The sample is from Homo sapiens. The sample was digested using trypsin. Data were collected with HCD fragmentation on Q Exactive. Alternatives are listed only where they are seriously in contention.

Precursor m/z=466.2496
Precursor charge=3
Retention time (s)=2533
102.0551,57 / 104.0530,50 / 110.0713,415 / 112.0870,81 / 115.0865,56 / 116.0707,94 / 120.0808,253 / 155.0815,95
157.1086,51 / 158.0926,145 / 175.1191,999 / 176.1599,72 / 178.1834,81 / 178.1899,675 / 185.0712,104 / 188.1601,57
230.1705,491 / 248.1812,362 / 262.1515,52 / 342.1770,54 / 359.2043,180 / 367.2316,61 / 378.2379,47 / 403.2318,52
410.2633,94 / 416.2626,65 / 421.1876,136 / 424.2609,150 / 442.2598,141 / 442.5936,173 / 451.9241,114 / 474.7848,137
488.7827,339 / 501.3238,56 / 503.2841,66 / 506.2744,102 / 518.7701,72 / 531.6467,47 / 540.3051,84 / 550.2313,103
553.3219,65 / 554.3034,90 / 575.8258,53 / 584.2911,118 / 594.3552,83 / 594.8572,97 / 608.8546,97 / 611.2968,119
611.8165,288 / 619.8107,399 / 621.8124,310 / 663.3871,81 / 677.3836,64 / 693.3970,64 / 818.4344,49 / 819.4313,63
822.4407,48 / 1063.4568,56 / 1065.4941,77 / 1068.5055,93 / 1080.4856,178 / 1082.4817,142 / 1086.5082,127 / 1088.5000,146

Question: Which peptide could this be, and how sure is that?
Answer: [+229.1629]-MK[+229.1629]EEMDR
ID confidence: probable

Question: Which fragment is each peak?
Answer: 102.0551 [imm E] | 104.0530 [imm M] | 112.0870 [imm R-NH3] | 157.1086 [y1-H2O] | 158.0926 [y1-NH3] | 175.1191 [y1] | 230.1705 [intact tag] | 421.1876 [y3] | 424.2609 [b3^2] | 488.7827 [b4^2] | 518.7701 [y6^2] | 550.2313 [y4] | 554.3034 [b5^2] | 611.8165 [b6^2]

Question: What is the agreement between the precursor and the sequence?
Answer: The computed m/z is 466.2491; the error is therefore +1.0 ppm.

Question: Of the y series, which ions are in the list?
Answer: y1, y3, y4 and y6.

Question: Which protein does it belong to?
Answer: Tumor susceptibility gene 101 protein (TSG101, Q99816), residues 242 to 248.